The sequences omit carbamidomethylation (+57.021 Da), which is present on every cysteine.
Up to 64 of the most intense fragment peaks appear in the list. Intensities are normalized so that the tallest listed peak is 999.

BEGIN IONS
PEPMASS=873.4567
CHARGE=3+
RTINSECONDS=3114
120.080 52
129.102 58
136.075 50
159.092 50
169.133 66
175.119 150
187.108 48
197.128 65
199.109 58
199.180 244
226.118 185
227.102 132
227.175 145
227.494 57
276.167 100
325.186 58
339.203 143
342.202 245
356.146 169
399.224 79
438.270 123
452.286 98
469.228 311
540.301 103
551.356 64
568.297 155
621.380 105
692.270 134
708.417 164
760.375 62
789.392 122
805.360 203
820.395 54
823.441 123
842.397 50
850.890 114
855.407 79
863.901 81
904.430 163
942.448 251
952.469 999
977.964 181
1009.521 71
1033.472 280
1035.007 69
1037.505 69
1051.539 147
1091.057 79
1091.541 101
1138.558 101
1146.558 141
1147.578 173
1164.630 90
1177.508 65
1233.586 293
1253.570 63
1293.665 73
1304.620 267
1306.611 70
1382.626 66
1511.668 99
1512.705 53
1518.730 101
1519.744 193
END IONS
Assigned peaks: imm F at 120.080, imm W at 159.092, a2 at 169.133, y1 at 175.119, b2 at 197.128, b3 at 325.186, internal PQL at 339.203, b4 at 438.270, internal PQLL at 452.286, b5 at 551.356, y5 at 621.380, y6 at 708.417, y13++ at 820.395, y7 at 823.441, y15++ at 942.448, y16++ at 977.964, y8 at 1009.521, y18++ at 1091.057, y9 at 1138.558, y19++ at 1147.578, y10 at 1253.570, y11 at 1382.626, y12 at 1511.668
What it could be: {"VPQLLIAPFKEEDEWDSPHIVR": "99%"}
Modifications: none | Molecular formula: C121H184N30O35 | Calculated monoisotopic mass: 2617.3540 Da | Cleavages seen: 16 of 21 | Species: Bos taurus | Precursor neutral mass: 2617.348 Da
Likely co-fragmented peptide: ILDVASLEVLNECNR, charge 2, m/z 872.95; its peaks: b2 at 227.175, b3 at 342.202, y6 at 805.360, y7 at 904.430, y8 at 1033.472, y9 at 1146.558, y10 at 1233.586, y11 at 1304.620

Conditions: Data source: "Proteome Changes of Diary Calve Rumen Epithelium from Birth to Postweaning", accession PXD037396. The sample was prepared from Bos taurus. Recorded for this sample: strain: Holstein; material: rumen epithelium. Digestion enzyme: trypsin. Instrument: Q Exactive HF; fragmentation: HCD.